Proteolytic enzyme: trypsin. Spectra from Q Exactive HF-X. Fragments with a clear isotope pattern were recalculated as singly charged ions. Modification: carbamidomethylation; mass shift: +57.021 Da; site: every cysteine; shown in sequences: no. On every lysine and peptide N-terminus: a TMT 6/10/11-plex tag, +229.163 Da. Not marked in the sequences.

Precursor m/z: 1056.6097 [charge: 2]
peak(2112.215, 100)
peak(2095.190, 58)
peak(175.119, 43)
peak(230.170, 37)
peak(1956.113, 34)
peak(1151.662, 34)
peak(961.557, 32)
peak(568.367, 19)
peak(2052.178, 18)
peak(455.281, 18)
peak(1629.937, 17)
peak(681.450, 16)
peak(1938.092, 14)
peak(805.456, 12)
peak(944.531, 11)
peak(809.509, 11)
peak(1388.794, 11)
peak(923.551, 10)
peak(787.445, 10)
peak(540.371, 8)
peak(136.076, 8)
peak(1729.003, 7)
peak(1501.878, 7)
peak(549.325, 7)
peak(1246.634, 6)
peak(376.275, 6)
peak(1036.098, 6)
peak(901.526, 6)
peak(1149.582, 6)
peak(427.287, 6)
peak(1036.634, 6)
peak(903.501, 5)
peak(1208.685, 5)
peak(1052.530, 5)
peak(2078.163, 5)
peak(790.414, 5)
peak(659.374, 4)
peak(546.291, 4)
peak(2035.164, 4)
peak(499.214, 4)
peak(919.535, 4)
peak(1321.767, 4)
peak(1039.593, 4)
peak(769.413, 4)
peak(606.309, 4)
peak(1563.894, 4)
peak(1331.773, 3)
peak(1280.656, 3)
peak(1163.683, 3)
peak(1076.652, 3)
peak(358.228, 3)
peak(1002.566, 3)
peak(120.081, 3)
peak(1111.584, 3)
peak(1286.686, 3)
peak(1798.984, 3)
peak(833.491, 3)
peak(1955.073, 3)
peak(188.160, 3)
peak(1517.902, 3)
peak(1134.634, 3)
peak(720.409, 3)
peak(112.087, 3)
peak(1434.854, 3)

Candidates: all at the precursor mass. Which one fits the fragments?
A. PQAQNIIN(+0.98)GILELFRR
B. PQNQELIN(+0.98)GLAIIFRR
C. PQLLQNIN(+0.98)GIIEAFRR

Answer: C

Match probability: 99%
Fragment annotation:
112.087 imm. R-NH3
120.081 imm. F
175.119 y(1)
230.170 cleaved tag
427.287 a(2)
455.281 b(2)
540.371 a(3)
549.325 y(4)
568.367 b(3)
681.450 b(4)
809.509 b(5)
923.551 b(6)
944.531 y(8)-NH3
961.557 y(8)
1036.634 b(7)
1134.634 b(8)-NH3
1151.662 b(8)
1208.685 b(9)
1286.686 y(11)-NH3
1321.767 b(10)
1434.854 b(11)
1563.894 b(12)
1938.092 b(15)
2112.215 parent